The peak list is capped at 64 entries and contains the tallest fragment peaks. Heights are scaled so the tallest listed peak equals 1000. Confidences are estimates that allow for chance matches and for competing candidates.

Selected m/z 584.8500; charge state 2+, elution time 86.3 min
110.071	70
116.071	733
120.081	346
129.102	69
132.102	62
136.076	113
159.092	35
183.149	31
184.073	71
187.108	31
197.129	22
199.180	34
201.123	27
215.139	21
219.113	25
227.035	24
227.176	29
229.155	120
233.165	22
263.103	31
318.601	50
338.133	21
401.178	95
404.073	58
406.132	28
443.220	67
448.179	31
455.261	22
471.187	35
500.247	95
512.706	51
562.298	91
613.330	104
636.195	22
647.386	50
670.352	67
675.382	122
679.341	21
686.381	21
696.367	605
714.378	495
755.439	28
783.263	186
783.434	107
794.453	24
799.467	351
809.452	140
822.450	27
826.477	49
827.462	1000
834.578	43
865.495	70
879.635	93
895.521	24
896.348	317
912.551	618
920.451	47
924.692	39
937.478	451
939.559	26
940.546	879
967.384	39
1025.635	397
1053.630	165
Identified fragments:
116.071  y1
229.155  y2
401.178  b3
500.247  b4
613.330  b5
714.378  b6
827.462  b7
940.546  b8
1053.630  b9
696.367  b6-H2O
809.452  b7-H2O
686.381  a6
799.467  a7
912.551  a8
1025.635  a9
197.129  int LT-H2O
199.180  int LL-CO
215.139  int LT
227.176  int LL
Sequences that fit: {"REDVLTLLLP": "very strong"}
Modifications: none; Precursor mass error: -0.7 ppm; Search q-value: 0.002; Observed mass: 1167.685 Da; Residues the ladder does not order: R1-D3

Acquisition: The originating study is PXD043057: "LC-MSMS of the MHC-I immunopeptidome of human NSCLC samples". This sample is of Homo sapiens origin. Sample conditions: material: lung tumor tissue; clinical group: non-small cell lung carcinoma; extract: MHC class I immunoprecipitation (W6/32), eluted peptides. No protease was added before measurement. Data were collected on orbitrap.